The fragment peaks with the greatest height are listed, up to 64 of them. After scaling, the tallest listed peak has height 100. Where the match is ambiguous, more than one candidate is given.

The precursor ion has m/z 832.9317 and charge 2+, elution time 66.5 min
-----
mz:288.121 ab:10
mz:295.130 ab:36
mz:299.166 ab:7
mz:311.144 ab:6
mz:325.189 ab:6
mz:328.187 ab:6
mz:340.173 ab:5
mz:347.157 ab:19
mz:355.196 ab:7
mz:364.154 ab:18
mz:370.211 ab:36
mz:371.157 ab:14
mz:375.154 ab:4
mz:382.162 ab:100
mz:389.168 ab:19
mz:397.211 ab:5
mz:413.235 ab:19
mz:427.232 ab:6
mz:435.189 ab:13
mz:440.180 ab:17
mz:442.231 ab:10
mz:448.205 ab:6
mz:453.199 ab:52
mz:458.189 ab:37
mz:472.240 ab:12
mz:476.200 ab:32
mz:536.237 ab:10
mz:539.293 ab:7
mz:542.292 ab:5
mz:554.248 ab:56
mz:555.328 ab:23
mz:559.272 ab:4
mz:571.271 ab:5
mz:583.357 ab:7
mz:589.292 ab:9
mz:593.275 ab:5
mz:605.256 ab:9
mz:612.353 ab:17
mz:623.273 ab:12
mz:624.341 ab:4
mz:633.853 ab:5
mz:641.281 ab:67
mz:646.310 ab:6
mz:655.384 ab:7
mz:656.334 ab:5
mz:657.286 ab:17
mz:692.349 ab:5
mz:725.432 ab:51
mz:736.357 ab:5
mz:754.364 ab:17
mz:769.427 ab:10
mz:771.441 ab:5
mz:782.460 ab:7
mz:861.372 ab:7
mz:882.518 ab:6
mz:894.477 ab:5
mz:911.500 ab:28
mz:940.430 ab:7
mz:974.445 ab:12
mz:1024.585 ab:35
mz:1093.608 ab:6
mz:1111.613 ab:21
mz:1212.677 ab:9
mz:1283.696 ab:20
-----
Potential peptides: no reliable match

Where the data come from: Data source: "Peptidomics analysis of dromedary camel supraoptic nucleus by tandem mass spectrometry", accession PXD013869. organism=Camelus dromedarius. Recorded for this sample: run type: fraction series; material: supraoptic nucleus; setting: winter; extract: aqueous 2,5-dihydroxybenzoic acid extract, C18 HPLC fraction. The experiment did not involve protease digestion of the sample. These spectra were measured on impact HD.